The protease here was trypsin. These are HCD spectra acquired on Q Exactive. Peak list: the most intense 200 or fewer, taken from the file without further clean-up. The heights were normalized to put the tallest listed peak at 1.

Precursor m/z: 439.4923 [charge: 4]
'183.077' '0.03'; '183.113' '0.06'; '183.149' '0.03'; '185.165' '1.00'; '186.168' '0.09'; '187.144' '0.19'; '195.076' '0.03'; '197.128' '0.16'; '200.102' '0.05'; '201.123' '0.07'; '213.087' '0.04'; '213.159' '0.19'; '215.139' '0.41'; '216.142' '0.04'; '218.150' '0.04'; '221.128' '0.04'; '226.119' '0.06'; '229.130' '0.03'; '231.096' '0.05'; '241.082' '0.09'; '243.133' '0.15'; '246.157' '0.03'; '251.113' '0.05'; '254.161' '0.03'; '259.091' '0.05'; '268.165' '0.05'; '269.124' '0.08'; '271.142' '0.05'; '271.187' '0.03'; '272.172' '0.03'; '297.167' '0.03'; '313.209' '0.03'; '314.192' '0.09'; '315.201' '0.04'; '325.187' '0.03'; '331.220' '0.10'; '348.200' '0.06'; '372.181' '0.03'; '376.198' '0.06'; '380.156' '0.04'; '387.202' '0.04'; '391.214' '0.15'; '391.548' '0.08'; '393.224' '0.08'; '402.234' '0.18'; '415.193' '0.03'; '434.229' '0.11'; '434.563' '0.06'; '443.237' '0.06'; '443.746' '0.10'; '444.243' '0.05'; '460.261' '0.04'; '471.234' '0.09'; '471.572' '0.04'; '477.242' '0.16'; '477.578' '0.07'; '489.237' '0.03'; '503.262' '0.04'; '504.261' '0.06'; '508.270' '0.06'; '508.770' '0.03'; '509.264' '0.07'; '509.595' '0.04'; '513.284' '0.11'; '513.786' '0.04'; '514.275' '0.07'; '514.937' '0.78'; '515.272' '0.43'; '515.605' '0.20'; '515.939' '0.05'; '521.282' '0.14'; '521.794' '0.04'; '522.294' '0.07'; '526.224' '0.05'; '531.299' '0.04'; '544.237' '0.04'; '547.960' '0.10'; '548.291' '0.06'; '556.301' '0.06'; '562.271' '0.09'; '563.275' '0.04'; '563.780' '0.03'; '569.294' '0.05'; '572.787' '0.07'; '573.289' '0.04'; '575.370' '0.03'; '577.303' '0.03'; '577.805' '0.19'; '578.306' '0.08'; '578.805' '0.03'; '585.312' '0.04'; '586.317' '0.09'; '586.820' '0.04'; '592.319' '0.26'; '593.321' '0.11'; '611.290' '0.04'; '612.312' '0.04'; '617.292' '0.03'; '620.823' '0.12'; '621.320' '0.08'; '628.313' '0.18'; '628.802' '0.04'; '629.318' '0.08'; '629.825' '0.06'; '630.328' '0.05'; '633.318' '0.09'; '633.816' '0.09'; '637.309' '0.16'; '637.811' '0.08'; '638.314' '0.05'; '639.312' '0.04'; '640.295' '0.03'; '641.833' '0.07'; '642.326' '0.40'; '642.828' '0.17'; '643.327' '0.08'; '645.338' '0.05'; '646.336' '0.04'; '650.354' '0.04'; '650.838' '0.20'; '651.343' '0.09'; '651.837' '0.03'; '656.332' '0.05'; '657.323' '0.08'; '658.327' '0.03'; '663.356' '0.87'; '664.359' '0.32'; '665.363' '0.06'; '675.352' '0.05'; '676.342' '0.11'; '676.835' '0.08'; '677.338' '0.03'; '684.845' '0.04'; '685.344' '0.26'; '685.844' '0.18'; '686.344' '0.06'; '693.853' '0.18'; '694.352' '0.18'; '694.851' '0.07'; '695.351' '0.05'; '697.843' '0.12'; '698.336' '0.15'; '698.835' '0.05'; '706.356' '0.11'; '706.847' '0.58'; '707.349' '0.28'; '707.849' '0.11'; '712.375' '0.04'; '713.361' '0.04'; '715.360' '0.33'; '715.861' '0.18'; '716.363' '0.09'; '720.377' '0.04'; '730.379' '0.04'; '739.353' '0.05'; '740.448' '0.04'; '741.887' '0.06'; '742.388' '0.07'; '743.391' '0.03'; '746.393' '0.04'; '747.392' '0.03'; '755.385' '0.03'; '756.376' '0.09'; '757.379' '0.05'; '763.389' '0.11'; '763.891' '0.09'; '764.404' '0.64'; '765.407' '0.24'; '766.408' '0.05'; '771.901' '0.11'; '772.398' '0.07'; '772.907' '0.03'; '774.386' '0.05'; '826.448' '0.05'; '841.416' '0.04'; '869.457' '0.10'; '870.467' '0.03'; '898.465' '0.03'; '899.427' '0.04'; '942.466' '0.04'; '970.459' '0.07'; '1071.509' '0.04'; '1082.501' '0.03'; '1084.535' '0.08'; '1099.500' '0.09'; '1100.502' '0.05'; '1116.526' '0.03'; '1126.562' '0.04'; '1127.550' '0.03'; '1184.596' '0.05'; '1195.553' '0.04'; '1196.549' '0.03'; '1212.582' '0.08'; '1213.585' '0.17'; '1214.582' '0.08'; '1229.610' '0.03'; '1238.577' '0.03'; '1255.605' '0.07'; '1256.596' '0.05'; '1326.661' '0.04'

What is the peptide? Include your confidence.
LVLEEERLQNAERR (near certain)

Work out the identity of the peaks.
- a2, 185.165
- a2 M+1, 186.168
- b2, 213.159
- internal EE-CO, 231.096
- internal EE-H2O, 241.082
- internal LE, 243.133
- internal EE, 259.091
- y2-H2O, 313.209
- y2-NH3, 314.192
- y2, 331.220
- y8+++, 348.200
- y6++, 387.202
- y9+++, 391.214
- y9+++ M+1, 391.548
- internal EER, 415.193
- y10+++, 434.229
- y10+++ M+1, 434.563
- y3-NH3, 443.237
- y7++, 443.746
- y7++ M+1, 444.243
- y3, 460.261
- y11+++, 477.242
- y11+++ M+1, 477.578
- y4-H2O, 513.284
- y4-NH3, 514.275
- y12+++, 514.937
- y12+++ M+1, 515.272
- y12+++ M+2, 515.605
- y12+++ M+3, 515.939
- y8++, 521.794
- y4, 531.299
- internal EEER, 544.237
- y13+++, 547.960
- y13+++ M+1, 548.291
- y9-NH3++, 577.805
- y9-NH3++ M+1, 578.306
- y9-NH3++ M+2, 578.805
- y9++, 586.317
- y9++ M+1, 586.820
- y5-NH3, 628.313
- y5-NH3 M+1, 629.318
- y10-H2O++, 641.833
- y10-NH3++, 642.326
- y10-NH3++ M+1, 642.828
- y10-NH3++ M+2, 643.327
- y5, 645.338
- y5 M+1, 646.336
- y10++, 650.838
- y10++ M+1, 651.343
- y11-H2O++, 706.356
- y11-NH3++, 706.847
- y11-NH3++ M+1, 707.349
- y11-NH3++ M+2, 707.849
- y11++, 715.360
- y11++ M+1, 715.861
- y11++ M+2, 716.363
- y6-H2O, 755.385
- y6-NH3, 756.376
- y6-NH3 M+1, 757.379
- y12-NH3++, 763.389
- y12-NH3++ M+1, 763.891
- y12++, 771.901
- y12++ M+1, 772.398
- y12++ M+2, 772.907
Probable second peptide in the scan: ITAAQFAR (2+, m/z 439.25): b2 215.139, y2 246.157, y3 393.224, y4 521.282, y5 592.319, y6 663.356, y7 764.404